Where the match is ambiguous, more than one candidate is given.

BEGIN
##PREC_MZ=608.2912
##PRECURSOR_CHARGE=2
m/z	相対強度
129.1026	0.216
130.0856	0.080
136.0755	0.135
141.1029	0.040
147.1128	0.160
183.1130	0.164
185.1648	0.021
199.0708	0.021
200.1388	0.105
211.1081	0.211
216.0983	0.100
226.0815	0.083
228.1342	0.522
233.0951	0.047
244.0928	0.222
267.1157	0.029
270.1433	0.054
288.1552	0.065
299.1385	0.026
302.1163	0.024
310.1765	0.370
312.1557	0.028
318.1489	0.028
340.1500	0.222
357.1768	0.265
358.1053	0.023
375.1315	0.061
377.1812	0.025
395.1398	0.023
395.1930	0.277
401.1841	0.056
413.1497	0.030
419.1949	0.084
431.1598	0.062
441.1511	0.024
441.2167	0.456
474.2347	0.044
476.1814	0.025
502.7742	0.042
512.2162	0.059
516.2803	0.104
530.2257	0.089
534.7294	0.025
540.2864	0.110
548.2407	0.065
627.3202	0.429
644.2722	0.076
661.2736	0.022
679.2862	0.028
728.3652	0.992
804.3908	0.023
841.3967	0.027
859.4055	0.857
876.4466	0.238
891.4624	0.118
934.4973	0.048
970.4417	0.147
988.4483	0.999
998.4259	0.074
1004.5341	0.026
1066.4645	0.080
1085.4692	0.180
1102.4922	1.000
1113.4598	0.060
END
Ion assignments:
y1-H2O+: 129.10
y1-NH3+: 130.09
imm(Y): 136.08
y1+: 147.11
a2+: 200.14
b2-NH3+: 211.11
internal NE-CO: 216.10
internal NE-H2O: 226.08
b2+: 228.13
internal MT: 233.10
internal NE: 244.09
internal TSV-H2O: 270.14
internal TSV: 288.16
y2+: 310.18
internal SVM: 318.15
b3-NH3+: 340.15
b3+: 357.18
internal NEM: 375.13
internal MTSV: 419.19
y3+: 441.22
internal NEMT: 476.18
y4+: 540.29
y5+: 627.32
y6+: 728.37
y7-H2O+: 841.40
y7+: 859.41
y8-H2O+: 970.44
y8+: 988.45
y9-NH3+: 1085.47
y9+: 1102.49
Potential peptides:
  INEMTSVMYK | very high
Modifications: none | Elemental formula: C52H86N12O17S2 | Theoretical neutral mass: 1214.5675 Da | Precursor mass error: +0.3 ppm | Bonds covered: 9 of 9 | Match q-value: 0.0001 | Protein's organism: Trichoplusia ni | Precursor neutral mass: 1214.568 Da

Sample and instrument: Organisms in this study: Spodoptera frugiperda and Trichoplusia ni. Experimental condition: strain: High Five; material: cells; extract: tryptic peptides, high pH reversed-phase prefractionated; method: MaxQuant Andromeda peak list, HCD FTMS. Proteolytic enzyme: trypsin. Peaks come from MaxQuant's processed lists, in which most multiply charged fragments are given as 1+.